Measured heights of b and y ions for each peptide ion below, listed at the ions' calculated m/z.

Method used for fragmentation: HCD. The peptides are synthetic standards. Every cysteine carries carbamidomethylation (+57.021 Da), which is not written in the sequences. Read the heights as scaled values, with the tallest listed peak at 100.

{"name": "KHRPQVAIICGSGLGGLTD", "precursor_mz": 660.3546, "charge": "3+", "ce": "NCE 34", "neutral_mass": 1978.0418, "mz_array": [134.045,235.092,266.161,324.190,348.177,373.725,409.243,422.262,462.219,465.785,522.327,602.343,630.853,632.325,647.374,674.369,702.880,746.442,759.422,787.933,816.444,872.986,930.563,1043.647], "intensity_array": [15,100,3,1,3,3,24,6,1,28,16,8,7,3,2,7,43,5,10,10,39,11,10,6], "ion": ["y1","y2","b2","b5++","y3","b6++","b7++","b3","y5","b8++","b9++","b10++","b11++","y7","b5","b12++","b13++","b6","b14++","b15++","b16++","b17++","b8","b9"]}

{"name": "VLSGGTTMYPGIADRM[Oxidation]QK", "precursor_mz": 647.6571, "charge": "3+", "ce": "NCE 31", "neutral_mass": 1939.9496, "mz_array": [147.113,213.160,289.658,300.192,414.235,439.232,516.269,578.308,597.800,663.321,693.335,713.844,764.372,792.879,821.390,833.900,864.906,877.456,921.448,934.477,1031.530,1194.594,1325.634], "intensity_array": [12,64,3,9,1,2,35,8,23,12,6,20,25,10,27,7,100,2,10,7,78,15,6], "ion": ["y1","b2","y4++","b3","b5","y7++","y9++","y4","y10++","y11++","y5","y12++","y6","y14++","y15++","b16++","y16++","y7","y17++","y8","y9","y10","y11"]}

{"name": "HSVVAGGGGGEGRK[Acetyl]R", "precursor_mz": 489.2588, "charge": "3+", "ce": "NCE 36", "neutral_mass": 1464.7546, "mz_array": [175.119,225.098,276.150,279.677,304.661,324.167,345.224,372.709,401.220,423.235,429.731,458.241,486.752,494.272,522.271,551.294,558.347,571.805,621.339,664.855,858.454,915.476,972.497,1043.534], "intensity_array": [10,47,15,12,2,11,4,1,1,5,2,4,23,2,51,1,6,66,63,100,1,1,5,5], "ion": ["y1","b2","b6++","y4++","b7++","b3","y2","y6++","y7++","b4","y8++","y9++","y10++","b5","y11++","b6","y4","y12++","y13++","y14++","y8","y9","y10","y11"]}

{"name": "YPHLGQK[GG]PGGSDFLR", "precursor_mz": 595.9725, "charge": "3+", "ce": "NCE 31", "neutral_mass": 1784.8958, "mz_array": [175.119,261.123,288.203,398.182,424.717,435.271,469.746,511.266,518.272,545.786,546.783,550.298,568.288,575.294,637.330,638.326,694.352,694.868,696.346,751.373,763.397,811.924,848.426,938.484,1090.564,1275.644], "intensity_array": [5,3,1,7,43,9,8,4,2,7,3,7,3,1,5,5,15,3,11,35,8,4,100,9,1,1], "ion": ["y1","b2","y2","b3","y8++","y3","b7++","b4","b8++","y9++","b9++","y4","b5","b10++","y5","y11++","y6","y12++","b6","y7","y13++","y14++","y8","b7","y9","y11"]}